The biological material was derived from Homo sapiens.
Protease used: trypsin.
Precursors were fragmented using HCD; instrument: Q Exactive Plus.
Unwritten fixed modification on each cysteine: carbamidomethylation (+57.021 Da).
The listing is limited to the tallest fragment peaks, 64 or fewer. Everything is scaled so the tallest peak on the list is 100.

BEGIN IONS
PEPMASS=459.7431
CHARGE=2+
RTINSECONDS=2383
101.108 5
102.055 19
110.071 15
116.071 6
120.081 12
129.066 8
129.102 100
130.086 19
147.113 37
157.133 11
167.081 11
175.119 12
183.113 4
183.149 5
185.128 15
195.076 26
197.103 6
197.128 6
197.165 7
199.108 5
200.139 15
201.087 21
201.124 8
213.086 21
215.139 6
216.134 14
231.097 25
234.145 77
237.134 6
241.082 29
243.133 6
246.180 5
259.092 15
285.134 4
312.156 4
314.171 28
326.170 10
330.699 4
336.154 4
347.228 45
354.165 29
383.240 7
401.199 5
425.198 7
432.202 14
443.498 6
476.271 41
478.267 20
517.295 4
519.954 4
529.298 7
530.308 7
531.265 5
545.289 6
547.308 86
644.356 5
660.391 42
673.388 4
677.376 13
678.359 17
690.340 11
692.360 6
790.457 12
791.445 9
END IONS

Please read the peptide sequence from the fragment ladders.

The precursor at m/z 459.7431 with charge 2+ has a neutral mass of 917.472 Da.

y ladder (C-terminus first), start = water + proton (19.018):
y1 147.113: +128.095 = K
y2 234.145: +87.032 = S
y3 347.228: +113.083 = L/I
y4 476.271: +129.043 = E
y5 547.308: +71.037 = A
y6 660.391: +113.083 = L/I
From the end of the y ladder to the whole peptide (MH+): 258.09 = perhaps E + E

What the steps support is <258.09>LAELSK; they leave the rest open. Mass does not tell L from I, so L stands for either.

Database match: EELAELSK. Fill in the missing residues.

258.09 Da is EE, whose residues add up to 258.085.
Peptide mass: 917.471 Da (calculated).

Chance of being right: 99%
Fragment assignments: 147.11 [y(1)] | 234.15 [y(2)] | 347.23 [y(3)] | 476.27 [y(4)] | 547.31 [y(5)] | 660.39 [y(6)] | 330.70 [y(6)^2+] | 259.09 [b(2)] | 129.10 [y(1)-18] | 130.09 [y(1)-17] | 216.13 [y(2)-18] | 529.30 [y(5)-18] | 241.08 [b(2)-18] | 354.17 [b(3)-18] | 425.20 [b(4)-18] | 102.06 [a(1)] | 231.10 [a(2)] | 157.13 [int. LA-28] | 183.11 [int. LS-18] | 185.13 [int. LA] | 201.09 [int. AE] | 201.12 [int. LS] | 215.14 [int. EL-28] | 243.13 [int. EL] | 314.17 [int. ELA] | 401.20 [int. AELS] | 101.11 [immonium K]